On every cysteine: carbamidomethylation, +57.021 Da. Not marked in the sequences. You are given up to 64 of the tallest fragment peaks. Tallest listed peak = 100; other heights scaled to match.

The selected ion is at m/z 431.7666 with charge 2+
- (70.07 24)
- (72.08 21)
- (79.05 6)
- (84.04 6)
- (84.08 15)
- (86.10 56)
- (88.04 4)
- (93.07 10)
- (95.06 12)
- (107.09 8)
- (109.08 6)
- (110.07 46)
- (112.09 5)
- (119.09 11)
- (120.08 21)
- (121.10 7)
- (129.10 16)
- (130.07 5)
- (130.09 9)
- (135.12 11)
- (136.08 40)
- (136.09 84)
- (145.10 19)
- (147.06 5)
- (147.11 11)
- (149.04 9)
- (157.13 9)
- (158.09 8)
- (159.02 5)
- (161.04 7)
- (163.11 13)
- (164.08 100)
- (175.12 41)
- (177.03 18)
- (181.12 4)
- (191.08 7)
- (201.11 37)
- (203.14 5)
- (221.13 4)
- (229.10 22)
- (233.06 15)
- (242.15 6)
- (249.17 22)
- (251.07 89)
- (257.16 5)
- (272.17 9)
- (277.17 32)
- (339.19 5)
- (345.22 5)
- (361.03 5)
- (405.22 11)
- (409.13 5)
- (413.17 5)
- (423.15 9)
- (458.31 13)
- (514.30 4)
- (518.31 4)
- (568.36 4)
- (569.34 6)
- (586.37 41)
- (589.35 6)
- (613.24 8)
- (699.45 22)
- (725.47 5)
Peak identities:
- 72.08: V immonium
- 84.04: Q-NH3 immonium
- 86.10: L/I immonium
- 110.07: H immonium
- 112.09: R-NH3 immonium
- 136.09: a1
- 158.09: y1-NH3
- 164.08: b1
- 175.12: y1
- 242.15: internal LQ
- 249.17: a2
- 257.16: y2-NH3
- 277.17: b2
- 345.22: y3
- 405.22: b3
- 458.31: y4
- 518.31: b4
- 569.34: y5-NH3
- 586.37: y5
- 589.35: b5
- 699.45: y6
Candidates, best first:
1. (+26.02)-HLQLAVR [medium]

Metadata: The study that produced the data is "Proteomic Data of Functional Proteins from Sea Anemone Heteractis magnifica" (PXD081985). The sample: organism: Heteractis magnifica; material: tentacle tissue. Proteins were subjected to digestion with trypsin. Instrument: Q Exactive, HCD.